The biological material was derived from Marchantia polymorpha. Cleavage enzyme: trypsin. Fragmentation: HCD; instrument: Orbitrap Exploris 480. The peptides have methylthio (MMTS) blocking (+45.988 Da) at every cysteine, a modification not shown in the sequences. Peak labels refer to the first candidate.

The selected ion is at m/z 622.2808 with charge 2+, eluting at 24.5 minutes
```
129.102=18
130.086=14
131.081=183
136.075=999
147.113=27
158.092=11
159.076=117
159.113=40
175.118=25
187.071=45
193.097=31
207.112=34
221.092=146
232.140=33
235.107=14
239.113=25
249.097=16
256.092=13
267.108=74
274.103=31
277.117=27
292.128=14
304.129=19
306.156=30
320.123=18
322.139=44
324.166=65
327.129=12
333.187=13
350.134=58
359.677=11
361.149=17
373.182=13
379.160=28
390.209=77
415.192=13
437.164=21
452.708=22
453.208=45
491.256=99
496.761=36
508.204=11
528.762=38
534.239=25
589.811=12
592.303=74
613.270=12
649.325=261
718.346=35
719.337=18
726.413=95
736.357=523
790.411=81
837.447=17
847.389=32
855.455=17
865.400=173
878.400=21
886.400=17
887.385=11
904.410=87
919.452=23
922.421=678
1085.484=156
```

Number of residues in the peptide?
Residue count: 13.

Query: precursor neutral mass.
The expression (m/z − 1.00728) × 2 evaluates to 1242.547 Da.

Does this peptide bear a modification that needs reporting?
No, none to report.

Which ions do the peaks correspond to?
a2 at 131.081; imm. Y at 136.075; y1-NH3 at 158.092; b2 at 159.076; y1 at 175.118; int GE at 187.071; int YG-CO at 193.097; int AY-CO at 207.112; int YG at 221.092; y2 at 232.140; int AY at 235.107; int GES-H2O at 256.092; int GES at 274.103; int AYG at 292.128; b3-H2O at 304.129; b3 at 322.139; y3 at 333.187; int YGE at 350.134; y8-H2O 2+ at 359.677; b4-H2O at 361.149; y4-NH3 at 373.182; b4 at 379.160; y4 at 390.209; int YGES at 437.164; y10-H2O 2+ at 452.708; y5 at 491.256; b5 at 508.204; y11-H2O 2+ at 534.239; y6 at 592.303; parent-H2O 2+ at 613.270; y7 at 649.325; y8-H2O at 718.346; y8-NH3 at 719.337; y8 at 736.357; y9-H2O at 847.389; y9 at 865.400; y10-H2O at 904.410; y10 at 922.421; y11 at 1085.484

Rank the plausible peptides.
1) SAYGESGTTGTGR, probability 99%
Probable second peptide in the scan: SVHEPM(+15.99)QTGLK, charge 2, m/z 621.81; its peaks: y1 at 147.113; b3 at 324.166; b4 at 453.208; y7 at 790.411; y8 at 919.452